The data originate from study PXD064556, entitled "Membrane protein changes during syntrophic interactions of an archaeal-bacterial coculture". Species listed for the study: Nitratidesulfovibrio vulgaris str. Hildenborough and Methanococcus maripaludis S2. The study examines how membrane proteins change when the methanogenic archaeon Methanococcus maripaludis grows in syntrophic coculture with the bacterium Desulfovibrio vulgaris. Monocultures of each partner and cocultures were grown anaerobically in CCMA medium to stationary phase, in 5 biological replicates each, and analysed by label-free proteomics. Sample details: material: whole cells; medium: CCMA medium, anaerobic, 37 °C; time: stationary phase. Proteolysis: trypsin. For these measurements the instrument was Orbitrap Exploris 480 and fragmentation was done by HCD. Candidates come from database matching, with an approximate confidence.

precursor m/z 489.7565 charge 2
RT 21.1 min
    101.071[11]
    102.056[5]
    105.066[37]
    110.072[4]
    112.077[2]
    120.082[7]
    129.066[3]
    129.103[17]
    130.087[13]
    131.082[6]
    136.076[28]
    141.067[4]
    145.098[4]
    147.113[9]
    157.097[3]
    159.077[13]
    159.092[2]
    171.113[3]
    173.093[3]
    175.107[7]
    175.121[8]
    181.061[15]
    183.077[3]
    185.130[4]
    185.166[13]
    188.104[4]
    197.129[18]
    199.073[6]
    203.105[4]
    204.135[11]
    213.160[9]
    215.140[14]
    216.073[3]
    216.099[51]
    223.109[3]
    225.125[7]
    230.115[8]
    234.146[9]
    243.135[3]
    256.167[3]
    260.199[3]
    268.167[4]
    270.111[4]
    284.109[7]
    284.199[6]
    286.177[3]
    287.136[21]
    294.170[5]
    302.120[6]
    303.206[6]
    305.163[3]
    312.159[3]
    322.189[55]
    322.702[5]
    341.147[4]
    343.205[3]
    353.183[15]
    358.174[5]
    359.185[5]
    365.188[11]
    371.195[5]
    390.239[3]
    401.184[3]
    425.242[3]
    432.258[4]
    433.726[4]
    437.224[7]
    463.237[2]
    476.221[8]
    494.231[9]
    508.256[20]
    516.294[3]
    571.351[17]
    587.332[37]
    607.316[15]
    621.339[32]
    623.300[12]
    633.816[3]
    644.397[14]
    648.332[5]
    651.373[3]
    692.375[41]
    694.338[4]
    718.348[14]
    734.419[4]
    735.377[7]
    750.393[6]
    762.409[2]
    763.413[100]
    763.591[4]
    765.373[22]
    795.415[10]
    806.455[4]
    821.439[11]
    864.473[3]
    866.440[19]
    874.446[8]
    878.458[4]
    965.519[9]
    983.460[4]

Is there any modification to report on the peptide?
Negative.

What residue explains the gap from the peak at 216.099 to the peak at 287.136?
Peak-to-peak difference 71.037; matches alanine (A), residue mass 71.037.

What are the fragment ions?
175.121: y1; 322.189: y2; 508.256: y4; 621.339: y5; 692.375: y6; 763.413: y7; 216.099: b2; 287.136: b3; 358.174: b4; 305.163: y2-NH3; 874.446: y8-NH3; 199.073: b2-NH3; 270.111: b3-NH3; 341.147: b4-NH3; 188.104: a2; 256.167: AAL internal; 371.195: ALAD internal; 101.071: Imm-Q; 120.082: Imm-F

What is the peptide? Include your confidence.
SQAALADFR
Estimated confidence: almost certain, 99%